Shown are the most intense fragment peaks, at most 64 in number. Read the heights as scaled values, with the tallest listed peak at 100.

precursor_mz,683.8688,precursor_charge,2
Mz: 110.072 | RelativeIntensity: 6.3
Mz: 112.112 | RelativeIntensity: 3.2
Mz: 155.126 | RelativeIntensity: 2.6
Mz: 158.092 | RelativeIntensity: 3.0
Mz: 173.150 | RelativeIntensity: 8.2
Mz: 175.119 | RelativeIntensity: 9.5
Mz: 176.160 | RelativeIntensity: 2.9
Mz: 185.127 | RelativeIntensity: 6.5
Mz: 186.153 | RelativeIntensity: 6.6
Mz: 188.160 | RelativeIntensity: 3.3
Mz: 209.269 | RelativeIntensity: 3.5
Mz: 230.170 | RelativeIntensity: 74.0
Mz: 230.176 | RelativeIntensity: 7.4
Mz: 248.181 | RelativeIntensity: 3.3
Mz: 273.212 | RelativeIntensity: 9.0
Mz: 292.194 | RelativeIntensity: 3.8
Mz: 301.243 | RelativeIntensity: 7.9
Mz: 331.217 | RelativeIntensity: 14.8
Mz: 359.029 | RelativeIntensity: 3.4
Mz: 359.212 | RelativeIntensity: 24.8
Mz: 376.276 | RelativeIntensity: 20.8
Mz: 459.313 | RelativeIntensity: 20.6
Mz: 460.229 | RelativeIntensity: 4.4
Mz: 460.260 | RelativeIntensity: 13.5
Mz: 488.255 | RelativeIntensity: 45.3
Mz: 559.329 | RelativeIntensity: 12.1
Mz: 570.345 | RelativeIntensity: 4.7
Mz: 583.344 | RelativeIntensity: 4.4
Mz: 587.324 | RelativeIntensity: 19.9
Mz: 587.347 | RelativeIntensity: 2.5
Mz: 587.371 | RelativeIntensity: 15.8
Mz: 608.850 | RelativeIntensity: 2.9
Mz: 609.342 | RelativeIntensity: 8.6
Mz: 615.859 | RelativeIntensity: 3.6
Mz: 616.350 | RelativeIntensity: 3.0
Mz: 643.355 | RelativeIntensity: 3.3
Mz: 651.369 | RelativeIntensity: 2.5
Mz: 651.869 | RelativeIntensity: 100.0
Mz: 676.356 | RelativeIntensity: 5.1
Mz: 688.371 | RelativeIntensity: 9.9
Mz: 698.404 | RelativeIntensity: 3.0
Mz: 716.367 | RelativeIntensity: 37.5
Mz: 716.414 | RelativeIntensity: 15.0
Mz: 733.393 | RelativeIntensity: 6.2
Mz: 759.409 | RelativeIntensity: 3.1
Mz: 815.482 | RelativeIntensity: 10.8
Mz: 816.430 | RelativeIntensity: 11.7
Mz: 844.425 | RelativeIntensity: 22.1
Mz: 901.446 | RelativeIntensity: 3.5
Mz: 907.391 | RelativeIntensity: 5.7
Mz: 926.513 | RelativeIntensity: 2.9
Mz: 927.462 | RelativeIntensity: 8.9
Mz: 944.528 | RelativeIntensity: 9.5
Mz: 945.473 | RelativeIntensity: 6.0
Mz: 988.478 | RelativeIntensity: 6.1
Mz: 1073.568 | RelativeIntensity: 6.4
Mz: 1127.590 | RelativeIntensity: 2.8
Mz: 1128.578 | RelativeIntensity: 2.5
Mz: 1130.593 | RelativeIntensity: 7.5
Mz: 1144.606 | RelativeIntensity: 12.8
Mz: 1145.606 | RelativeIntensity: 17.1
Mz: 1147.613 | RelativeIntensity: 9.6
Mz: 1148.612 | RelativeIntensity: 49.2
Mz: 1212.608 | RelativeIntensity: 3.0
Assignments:
m/z 230.170: tag ion
m/z 331.217: a1
m/z 359.212: b1
m/z 376.276: y1
m/z 459.313: y2-CH4SO
m/z 460.260: a2
m/z 488.255: b2
m/z 559.329: a3
m/z 587.324: b3
m/z 587.371: y3-CH4SO
m/z 651.369: y3
m/z 651.869: parent-CH4SO^2
m/z 688.371: a4
m/z 716.367: b4
m/z 716.414: y4-CH4SO
m/z 815.482: y5-CH4SO
m/z 816.430: a5
m/z 844.425: b5
m/z 927.462: b6-CH4SO
m/z 944.528: y6-CH4SO
First choice: [+229.1629]-EEVEQM[+15.9949]K[+229.1629] - confident
Elemental formula: C52[13C]8H101N11[15N]2O20S
Explained intensity: 64%
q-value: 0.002
Protein's organism: Homo sapiens
Measured neutral mass: 1365.723 Da
Stretches of unproven order: none

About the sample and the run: The biological material was derived from Homo sapiens. Sample conditions: run type: fraction series; material: cells; fraction: 1. The enzyme used for digestion was trypsin. Instrument: Q Exactive HF, HCD.